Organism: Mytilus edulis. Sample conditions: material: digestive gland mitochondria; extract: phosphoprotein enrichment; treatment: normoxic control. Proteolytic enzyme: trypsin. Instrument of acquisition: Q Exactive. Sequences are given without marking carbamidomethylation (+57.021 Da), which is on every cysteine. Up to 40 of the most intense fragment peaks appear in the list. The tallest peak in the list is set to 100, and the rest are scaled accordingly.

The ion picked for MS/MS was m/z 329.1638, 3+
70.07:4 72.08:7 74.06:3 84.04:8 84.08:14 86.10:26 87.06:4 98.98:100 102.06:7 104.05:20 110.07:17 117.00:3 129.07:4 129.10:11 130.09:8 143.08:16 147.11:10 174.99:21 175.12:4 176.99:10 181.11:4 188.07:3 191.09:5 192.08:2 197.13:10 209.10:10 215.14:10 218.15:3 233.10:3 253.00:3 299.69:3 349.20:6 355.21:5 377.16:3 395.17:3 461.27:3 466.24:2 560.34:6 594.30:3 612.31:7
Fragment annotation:
74.06	y1++
84.04	imm. E-H2O
84.08	imm. K-NH3
86.10	imm. L/I
102.06	imm. E
104.05	imm. M
110.07	imm. H
129.10	y1-H2O
130.09	y1-NH3
147.11	y1
218.15	y2
233.10	a2
355.21	y3
377.16	internal EQH-H2O
395.17	internal EQH
466.24	y4-NH3
594.30	y5-H2O
612.31	y5
Hits:
#1 MEIEQHAK (confident)
Modified residues: none; Chemical formula: C41H68N12O14S; Calculated mass: 984.4699 Da; Share of listed intensity explained: 40%; Cleavages seen: 4 of 7; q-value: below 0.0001; From protein: RP-L37Ae (MEDL_45398, A0A8S3TN05); Residues: 386-393; Taxon: Mytilus edulis; Observed mass: 984.470 Da; Order taken from the database: M1-I3, E4-Q5